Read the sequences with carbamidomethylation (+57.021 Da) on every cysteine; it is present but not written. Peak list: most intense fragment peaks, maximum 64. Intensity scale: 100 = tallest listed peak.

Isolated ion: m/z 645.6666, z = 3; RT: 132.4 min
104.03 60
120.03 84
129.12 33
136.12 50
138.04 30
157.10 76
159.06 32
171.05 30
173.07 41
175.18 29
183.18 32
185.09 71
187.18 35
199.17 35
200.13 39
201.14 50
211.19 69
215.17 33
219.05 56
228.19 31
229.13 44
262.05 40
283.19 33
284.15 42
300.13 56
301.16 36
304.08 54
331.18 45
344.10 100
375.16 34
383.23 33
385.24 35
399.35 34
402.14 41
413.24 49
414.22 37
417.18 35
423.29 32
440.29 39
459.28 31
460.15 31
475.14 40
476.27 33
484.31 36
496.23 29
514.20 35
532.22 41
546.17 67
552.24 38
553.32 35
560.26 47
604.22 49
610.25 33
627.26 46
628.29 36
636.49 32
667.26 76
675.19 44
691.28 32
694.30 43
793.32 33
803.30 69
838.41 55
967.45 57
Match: (+26.02)-LAIPMDMAVEFMTQIAK (more likely than not)
Neutral mass: 1933.978 Da
Peak annotations:
104.03 60 M immonium
120.03 84 F immonium
129.12 33 unassigned
136.12 50 unassigned
138.04 30 unassigned
157.10 76 unassigned
159.06 32 unassigned
171.05 30 unassigned
173.07 41 unassigned
175.18 29 unassigned
183.18 32 a2
185.09 71 unassigned
187.18 35 unassigned
199.17 35 unassigned
200.13 39 y2-18
201.14 50 unassigned
211.19 69 b2
215.17 33 unassigned
219.05 56 unassigned
228.19 31 unassigned
229.13 44 unassigned
262.05 40 unassigned
283.19 33 unassigned
284.15 42 unassigned
300.13 56 unassigned
301.16 36 unassigned
304.08 54 unassigned
331.18 45 y3
344.10 100 unassigned
375.16 34 unassigned
383.23 33 unassigned
385.24 35 unassigned
399.35 34 unassigned
402.14 41 unassigned
413.24 49 unassigned
414.22 37 unassigned
417.18 35 unassigned
423.29 32 unassigned
440.29 39 unassigned
459.28 31 y4
460.15 31 unassigned
475.14 40 unassigned
476.27 33 unassigned
484.31 36 y8(2+)
496.23 29 unassigned
514.20 35 unassigned
532.22 41 unassigned
546.17 67 unassigned
552.24 38 b5
553.32 35 unassigned
560.26 47 y5
604.22 49 unassigned
610.25 33 unassigned
627.26 46 unassigned
628.29 36 unassigned
636.49 32 unassigned
667.26 76 b6
675.19 44 unassigned
691.28 32 y6
694.30 43 unassigned
793.32 33 unassigned
803.30 69 b14(2+)
838.41 55 y7
967.45 57 y8

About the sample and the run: Taxonomy: Salmonella phage SPN3US. Conditions of this sample: material: cells; medium: M9CA medium with glucose. The proteins underwent trypsin digestion. The instrument in this experiment was Orbitrap Fusion Lumos. MS2 resolution: low (0.5 m/z tolerance).